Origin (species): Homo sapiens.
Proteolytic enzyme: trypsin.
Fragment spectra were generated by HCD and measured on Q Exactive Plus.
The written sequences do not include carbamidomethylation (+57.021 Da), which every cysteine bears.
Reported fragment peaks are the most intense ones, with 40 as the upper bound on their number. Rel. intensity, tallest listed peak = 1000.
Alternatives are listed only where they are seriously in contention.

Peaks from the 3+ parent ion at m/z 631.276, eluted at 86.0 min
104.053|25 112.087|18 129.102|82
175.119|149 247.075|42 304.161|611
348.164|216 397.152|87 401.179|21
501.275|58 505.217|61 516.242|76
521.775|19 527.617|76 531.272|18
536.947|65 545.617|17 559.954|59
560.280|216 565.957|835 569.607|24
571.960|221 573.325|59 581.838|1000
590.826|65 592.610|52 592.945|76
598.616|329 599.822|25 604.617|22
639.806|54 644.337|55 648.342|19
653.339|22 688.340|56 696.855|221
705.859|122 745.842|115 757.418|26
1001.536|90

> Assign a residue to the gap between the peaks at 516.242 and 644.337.
Measured gap 128.095 versus residue mass 128.095: a match to lysine (K).

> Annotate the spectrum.
175.119 [y(1)]; 304.161 [y(2)]; 516.242 [y(4)]; 644.337 [y(5)]; 757.418 [y(6)]; 1001.536 [y(8)]; 501.275 [y(8)++]; 401.179 [b(3)]; 397.152 [b(6)-H3PO4++]; 639.806 [b(10)-H3PO4++]; 745.842 [b(12)-H3PO4++]; 598.616 [parent-H3PO4+++]; 112.087 [immonium R-NH3]

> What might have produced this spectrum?
DRES[+79.9663]RS[+79.9663]PFLKPDER
Confidence in the match: 99%

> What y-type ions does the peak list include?
y1, y2, y4, y5, y6 and y8.

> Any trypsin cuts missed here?
Number missed: 2, directly after R2 and R5.